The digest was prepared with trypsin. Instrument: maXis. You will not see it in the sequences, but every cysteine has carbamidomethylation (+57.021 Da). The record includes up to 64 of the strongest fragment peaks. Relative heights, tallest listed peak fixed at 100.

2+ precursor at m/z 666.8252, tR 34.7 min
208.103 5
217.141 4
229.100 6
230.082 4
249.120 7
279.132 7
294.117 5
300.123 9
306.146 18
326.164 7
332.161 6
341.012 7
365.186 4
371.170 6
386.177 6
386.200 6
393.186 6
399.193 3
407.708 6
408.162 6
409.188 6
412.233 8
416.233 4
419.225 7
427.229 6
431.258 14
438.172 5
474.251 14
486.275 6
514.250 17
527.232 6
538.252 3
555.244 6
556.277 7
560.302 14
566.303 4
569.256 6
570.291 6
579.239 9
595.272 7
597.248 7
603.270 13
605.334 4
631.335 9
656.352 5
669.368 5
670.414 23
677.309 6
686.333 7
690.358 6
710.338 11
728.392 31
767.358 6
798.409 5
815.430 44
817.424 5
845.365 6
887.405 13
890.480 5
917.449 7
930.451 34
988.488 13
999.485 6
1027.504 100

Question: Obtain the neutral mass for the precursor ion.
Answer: (m/z − 1.00728) × 2 = 1331.636 Da.

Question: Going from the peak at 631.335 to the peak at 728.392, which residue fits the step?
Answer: Here the gap is 97.057, a match for proline (P) with its residue mass of 97.053.

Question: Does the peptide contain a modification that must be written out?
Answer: Modifications to report: none.

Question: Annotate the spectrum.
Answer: 306.146 -> b3 | 431.258 -> y4 | 514.250 -> y10++ | 556.277 -> y11-NH3++ | 560.302 -> y5 | 597.248 -> internal-PDSPAE | 631.335 -> y6 | 728.392 -> y7 | 798.409 -> y8-NH3 | 815.430 -> y8 | 930.451 -> y9 | 1027.504 -> y10

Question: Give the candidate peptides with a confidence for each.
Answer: GFTPDSPAELGNK
Posterior probability: 99%
Other contenders: none

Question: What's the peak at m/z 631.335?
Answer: m/z 631.335, ion y6, the last 6 residues (AELGNK), charge 1+.

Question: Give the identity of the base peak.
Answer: m/z 1027.504 = y10; the last 10 residues (PDSPAELGNK), charge 1+.

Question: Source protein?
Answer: Heat shock protein 90-5, chloroplastic (HSP90-5, Q9SIF2), residues 716 to 728 (not unique: other genes encoding it, 2).

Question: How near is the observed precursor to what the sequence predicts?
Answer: m/z calculated: 666.8251. Resulting error: +0.1 ppm.